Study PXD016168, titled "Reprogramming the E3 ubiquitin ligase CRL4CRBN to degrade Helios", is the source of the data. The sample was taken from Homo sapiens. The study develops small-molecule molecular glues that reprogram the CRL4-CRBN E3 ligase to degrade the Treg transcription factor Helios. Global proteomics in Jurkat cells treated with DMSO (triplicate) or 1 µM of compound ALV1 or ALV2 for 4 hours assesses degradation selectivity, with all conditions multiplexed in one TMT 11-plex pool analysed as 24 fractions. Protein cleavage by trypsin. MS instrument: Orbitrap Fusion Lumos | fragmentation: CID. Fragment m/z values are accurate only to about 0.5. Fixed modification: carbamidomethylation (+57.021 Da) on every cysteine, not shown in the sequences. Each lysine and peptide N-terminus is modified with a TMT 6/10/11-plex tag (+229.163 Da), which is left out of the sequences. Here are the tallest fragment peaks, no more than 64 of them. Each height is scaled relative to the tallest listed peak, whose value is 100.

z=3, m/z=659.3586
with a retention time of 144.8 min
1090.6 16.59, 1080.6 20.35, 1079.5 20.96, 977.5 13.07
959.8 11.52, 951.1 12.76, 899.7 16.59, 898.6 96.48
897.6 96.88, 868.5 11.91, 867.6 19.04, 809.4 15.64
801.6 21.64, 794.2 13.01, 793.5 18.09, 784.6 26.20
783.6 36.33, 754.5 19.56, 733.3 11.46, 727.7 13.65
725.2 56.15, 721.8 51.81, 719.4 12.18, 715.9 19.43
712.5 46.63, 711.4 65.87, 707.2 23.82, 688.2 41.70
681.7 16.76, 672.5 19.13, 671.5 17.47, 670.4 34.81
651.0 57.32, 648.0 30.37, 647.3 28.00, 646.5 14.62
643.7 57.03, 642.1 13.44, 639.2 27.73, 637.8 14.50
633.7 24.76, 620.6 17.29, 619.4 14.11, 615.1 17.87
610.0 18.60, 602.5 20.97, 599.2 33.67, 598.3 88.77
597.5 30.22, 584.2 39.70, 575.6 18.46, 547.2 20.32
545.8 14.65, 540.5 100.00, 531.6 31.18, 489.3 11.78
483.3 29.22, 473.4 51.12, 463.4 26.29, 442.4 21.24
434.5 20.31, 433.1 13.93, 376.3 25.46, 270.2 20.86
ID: IVPMLNPDGVIN(deam)GNHR
Match confidence: 0.98
Elemental formula: C83[13C]4H143N24[15N]O25S; Theoretical neutral mass: 1975.0512 Da; Backbone bonds with an ion: 10 of 15; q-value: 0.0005; From protein: Cytosolic carboxypeptidase 1 (AGTPBP1, Q9UPW5); Species: Homo sapiens; Measured neutral mass: 1975.054 Da; Order taken from the database: I1-V2, P7-D8, G13-R16
Annotation:
1090.6 16.59 ?, 1080.6 20.35 ?, 1079.5 20.96 y10, 977.5 13.07 ?
959.8 11.52 ?, 951.1 12.76 ?, 899.7 16.59 ?, 898.6 96.48 ?
897.6 96.88 b6, 868.5 11.91 y8 13C, 867.6 19.04 y8, 809.4 15.64 ?
801.6 21.64 ?, 794.2 13.01 ?, 793.5 18.09 y7-NH3, 784.6 26.20 ?
783.6 36.33 b5, 754.5 19.56 ?, 733.3 11.46 ?, 727.7 13.65 ?
725.2 56.15 ?, 721.8 51.81 ?, 719.4 12.18 y13 2+, 715.9 19.43 ?
712.5 46.63 ?, 711.4 65.87 y6, 707.2 23.82 ?, 688.2 41.70 ?
681.7 16.76 ?, 672.5 19.13 ?, 671.5 17.47 b4 13C, 670.4 34.81 b4
651.0 57.32 ?, 648.0 30.37 ?, 647.3 28.00 ?, 646.5 14.62 ?
643.7 57.03 ?, 642.1 13.44 ?, 639.2 27.73 ?, 637.8 14.50 ?
633.7 24.76 b10 2+, 620.6 17.29 ?, 619.4 14.11 ?, 615.1 17.87 ?
610.0 18.60 ?, 602.5 20.97 ?, 599.2 33.67 y5 13C, 598.3 88.77 y5
597.5 30.22 y11 2+, 584.2 39.70 b9 2+, 575.6 18.46 ?, 547.2 20.32 ?
545.8 14.65 ?, 540.5 100.00 y10 2+, 531.6 31.18 ?, 489.3 11.78 ?
483.3 29.22 y4, 473.4 51.12 ?, 463.4 26.29 ?, 442.4 21.24 b2
434.5 20.31 y8 2+, 433.1 13.93 ?, 376.3 25.46 ?, 270.2 20.86 ?